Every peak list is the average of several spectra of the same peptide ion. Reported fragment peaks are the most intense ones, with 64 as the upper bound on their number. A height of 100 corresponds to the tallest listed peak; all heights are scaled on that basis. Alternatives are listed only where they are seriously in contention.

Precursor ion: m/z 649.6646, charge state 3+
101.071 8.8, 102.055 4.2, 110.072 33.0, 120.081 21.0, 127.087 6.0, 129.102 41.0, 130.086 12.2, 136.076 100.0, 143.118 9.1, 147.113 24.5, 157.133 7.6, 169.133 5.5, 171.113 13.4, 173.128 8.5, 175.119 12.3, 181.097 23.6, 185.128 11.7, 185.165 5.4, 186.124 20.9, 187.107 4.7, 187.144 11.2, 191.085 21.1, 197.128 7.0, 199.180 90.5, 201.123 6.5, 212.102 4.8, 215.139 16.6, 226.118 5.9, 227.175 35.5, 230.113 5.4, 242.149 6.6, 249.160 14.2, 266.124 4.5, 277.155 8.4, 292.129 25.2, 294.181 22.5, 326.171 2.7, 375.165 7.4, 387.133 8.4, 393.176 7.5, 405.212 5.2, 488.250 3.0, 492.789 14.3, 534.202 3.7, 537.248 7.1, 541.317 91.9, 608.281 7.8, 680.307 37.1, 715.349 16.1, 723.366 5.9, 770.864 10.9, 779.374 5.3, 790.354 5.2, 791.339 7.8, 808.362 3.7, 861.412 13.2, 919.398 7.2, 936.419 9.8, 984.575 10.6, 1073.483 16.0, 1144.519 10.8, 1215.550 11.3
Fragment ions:
imm. Q	101.071
imm. E	102.055
imm. H	110.072
imm. F	120.081
y1-H2O	129.102
y1-NH3	130.086
imm. Y	136.076
y1	147.113
internal-LA-CO	157.133
internal-LA	185.128
internal-TL-CO	187.144
internal-TL-H2O	197.128
a2	199.180
internal-QT-H2O	212.102
internal-TL	215.139
internal-QP	226.118
b2	227.175
internal-QT	230.113
internal-HQ	266.124
y2-NH3	277.155
y4++	292.129
y2	294.181
internal-YQT-H2O	375.165
internal-PC[+57.0215]E	387.133
internal-YQT	393.176
y3-H2O	405.212
internal-PC[+57.0215]EF	534.202
y8++	537.248
y10++	608.281
y5	680.307
y12++	715.349
y13-NH3++	770.864
y13++	779.374
y6-H2O	790.354
y6-NH3	791.339
y6	808.362
y7-NH3	919.398
y7	936.419
y8	1073.483
y9	1144.519
y10	1215.550
Interpretation: LLYQTLAAHQQPC[+57.0215]EFK
Posterior probability: 99%
Elemental formula: C88H135N23O25S | Calculated mass: 1945.9720 Da | Share of listed intensity explained: 70% | From protein: Acetyl esterase (aes, P23872) | Position in protein: 270-285 | Residues the ladder does not order: T5-L6, C13-E14

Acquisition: The sample originates from Escherichia coli. Fragmentation type: HCD.